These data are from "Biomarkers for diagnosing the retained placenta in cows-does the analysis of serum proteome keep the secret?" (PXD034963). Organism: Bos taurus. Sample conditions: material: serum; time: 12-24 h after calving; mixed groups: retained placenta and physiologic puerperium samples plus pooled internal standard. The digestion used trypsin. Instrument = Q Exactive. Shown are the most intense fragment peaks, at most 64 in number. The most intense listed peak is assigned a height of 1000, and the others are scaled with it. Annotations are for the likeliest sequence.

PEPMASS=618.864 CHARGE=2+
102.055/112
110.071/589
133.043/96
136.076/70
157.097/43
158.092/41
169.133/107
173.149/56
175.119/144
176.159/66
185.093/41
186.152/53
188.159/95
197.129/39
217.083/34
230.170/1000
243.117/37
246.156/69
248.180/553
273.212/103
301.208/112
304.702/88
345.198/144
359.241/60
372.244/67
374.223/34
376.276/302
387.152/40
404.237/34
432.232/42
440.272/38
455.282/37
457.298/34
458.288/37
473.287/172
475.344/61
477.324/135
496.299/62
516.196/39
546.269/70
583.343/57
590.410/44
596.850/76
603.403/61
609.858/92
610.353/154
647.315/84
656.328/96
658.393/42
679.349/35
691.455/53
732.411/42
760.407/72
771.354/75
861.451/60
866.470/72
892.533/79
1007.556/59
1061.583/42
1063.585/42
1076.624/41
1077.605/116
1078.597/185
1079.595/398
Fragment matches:
m/z 230.170: tag ion
m/z 376.276: y1
m/z 610.353: p-NH3²⁺
m/z 345.198: b1
m/z 477.324: y2
m/z 609.858: p-H2O²⁺
m/z 647.315: b4
m/z 892.533: y6
m/z 760.407: b5
m/z 546.269: b3
m/z 861.451: b6
m/z 691.455: y4
m/z 590.410: y3
m/z 732.411: a5
m/z 432.232: b2
m/z 404.237: a2
Sequence: [TMT6plex]-DSNTLTK[TMT6plex] (confidence 0.99)
PTMs: a TMT 6/10/11-plex tag on the N-terminus and a TMT 6/10/11-plex tag on K7
Elemental formula: C47[13C]8H95N11[15N]2O18
Calculated monoisotopic mass: 1235.7127 Da
Intensity explained: 34%
Organism: Bos taurus
Measured neutral mass: 1235.713 Da